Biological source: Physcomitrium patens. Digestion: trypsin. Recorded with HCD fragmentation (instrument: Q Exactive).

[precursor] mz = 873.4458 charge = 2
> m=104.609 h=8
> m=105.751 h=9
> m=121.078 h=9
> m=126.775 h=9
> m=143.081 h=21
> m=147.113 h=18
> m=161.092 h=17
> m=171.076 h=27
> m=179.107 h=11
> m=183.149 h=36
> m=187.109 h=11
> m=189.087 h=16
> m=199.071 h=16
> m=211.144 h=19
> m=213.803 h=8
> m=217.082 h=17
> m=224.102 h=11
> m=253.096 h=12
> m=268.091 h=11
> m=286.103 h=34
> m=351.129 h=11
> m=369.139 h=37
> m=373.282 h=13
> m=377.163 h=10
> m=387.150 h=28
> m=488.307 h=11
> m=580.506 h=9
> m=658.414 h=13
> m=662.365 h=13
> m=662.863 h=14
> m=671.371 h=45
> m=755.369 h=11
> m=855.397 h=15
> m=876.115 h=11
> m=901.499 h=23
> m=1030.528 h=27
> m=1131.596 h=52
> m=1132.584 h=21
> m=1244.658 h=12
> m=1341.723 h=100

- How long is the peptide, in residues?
  Length: 16 residues.

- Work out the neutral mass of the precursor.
  M = (m/z − 1.00728) × 2 = 1744.877 Da.

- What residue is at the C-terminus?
  Residue: lysine (K).

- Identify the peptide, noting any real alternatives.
  ESSTPLTENEAVDLIK
How sure: 0.99

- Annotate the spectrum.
  147.113  y1
183.149  internal-PL-CO
189.087  a2
199.071  b2-H2O
211.144  internal-PL
217.082  b2
286.103  b3-H2O
373.282  y3
387.150  b4-H2O
488.307  y4
658.414  y6
662.365  y12-H2O²⁺
662.863  y12-NH3²⁺
671.371  y12²⁺
901.499  y8
1030.528  y9
1131.596  y10
1244.658  y11
1341.723  y12